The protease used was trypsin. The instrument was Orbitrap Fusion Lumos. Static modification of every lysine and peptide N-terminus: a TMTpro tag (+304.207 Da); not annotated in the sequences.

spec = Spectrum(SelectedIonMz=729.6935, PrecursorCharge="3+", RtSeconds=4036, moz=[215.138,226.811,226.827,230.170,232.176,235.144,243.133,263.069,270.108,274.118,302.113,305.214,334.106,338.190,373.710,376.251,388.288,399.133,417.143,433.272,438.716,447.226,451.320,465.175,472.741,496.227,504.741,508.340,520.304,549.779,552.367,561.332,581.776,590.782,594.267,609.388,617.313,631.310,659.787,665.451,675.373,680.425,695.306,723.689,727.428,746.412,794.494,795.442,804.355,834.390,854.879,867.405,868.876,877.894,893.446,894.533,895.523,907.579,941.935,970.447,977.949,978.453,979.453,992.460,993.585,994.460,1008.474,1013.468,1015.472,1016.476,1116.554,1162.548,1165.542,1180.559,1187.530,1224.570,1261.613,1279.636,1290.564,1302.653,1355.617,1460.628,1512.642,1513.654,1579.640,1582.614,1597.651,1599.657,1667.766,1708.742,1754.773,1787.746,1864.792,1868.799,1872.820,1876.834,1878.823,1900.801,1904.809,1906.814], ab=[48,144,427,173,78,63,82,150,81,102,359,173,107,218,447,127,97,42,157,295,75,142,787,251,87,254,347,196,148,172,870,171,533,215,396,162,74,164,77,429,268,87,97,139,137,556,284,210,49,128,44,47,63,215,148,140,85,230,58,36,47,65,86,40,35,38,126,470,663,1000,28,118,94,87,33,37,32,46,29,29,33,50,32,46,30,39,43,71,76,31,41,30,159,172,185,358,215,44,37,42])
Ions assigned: 451.320 (y1), 727.428 (y3), 1224.570 (y8), 1355.617 (y9), 1667.766 (y12), 834.390 (y12^2), 1754.773 (y13), 877.894 (y13^2), 433.272 (b1), 520.304 (b2), 1187.530 (b8), 1460.628 (b11), 723.689 (precursor-H2O^3), 305.214 (tag ion)
First choice: QSPNTMSDMAAFEK with a sodium ion in place of a proton (+21.982 Da) (unlocalised) (uncertain, 40%)
Precursor neutral mass: 2186.059 Da